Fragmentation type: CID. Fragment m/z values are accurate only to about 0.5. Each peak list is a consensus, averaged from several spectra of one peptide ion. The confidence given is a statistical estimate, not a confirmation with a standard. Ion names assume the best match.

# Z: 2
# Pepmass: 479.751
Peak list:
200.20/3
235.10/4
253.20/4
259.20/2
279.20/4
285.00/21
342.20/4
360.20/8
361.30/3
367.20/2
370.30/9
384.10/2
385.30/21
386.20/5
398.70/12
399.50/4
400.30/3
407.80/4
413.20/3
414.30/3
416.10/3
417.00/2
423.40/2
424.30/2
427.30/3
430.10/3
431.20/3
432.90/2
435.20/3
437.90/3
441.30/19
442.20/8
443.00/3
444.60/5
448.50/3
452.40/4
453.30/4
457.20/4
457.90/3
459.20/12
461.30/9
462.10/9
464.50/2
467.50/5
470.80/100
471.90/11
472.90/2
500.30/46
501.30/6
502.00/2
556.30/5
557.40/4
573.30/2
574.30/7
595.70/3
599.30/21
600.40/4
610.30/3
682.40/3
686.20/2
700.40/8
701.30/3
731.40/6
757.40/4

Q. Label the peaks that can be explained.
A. 259.20 b3+; 342.20 b4-H2O+; 360.20 b4+; 385.30 y3+; 386.20 y3+ 13C; 398.70 y7-H2O++; 441.30 b5-H2O+; 459.20 b5+; 470.80 prec-H2O++; 500.30 y4+; 501.30 y4+ 13C; 556.30 b6-H2O+; 574.30 b6+; 599.30 y5+; 600.40 y5+ 13C; 682.40 y6-H2O+; 700.40 y6+; 701.30 y6+ 13C

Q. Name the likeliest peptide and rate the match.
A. SGNTVDPLR
Estimated probability: 99%
Lower-ranked matches: nothing close

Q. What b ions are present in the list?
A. b3, b4, b5 and b6.

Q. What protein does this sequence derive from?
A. V-type proton ATPase subunit a (vph1, O13742), residues 146 to 154.

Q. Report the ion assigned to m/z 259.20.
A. m/z 259.20 is identified as b3+, representing the first 3 residues (SGN), charge 1+.

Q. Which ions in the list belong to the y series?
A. y3, y4, y5 and y6.